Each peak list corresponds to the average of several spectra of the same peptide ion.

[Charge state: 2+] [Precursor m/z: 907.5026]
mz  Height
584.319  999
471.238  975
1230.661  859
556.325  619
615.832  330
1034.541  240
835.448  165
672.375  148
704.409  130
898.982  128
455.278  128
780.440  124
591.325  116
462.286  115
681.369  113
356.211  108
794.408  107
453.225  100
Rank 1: LLEDLPVQAMLETLTK 99%
PTMs: none
Formula: C81H140N18O26S
Theoretical neutral mass: 1812.9907 Da
Matched intensity: 98%
Bond coverage: 10 of 15
Peak identities: 356.211: b_3, 453.225: b_4-H2O, 462.286: y_4, 471.238: b_4, 556.325: a_5, 584.319: b_5, 591.325: y_5, 615.832: y_11(2+), 672.375: y_12(2+), 681.369: b_6, 704.409: y_6, 780.440: b_7, 794.408: y_14(2+), 835.448: y_7, 898.982: precursor-NH3(2+), 1034.541: y_9, 1230.661: y_11

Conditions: The specimen is from Zea mays. Fragmented using CID.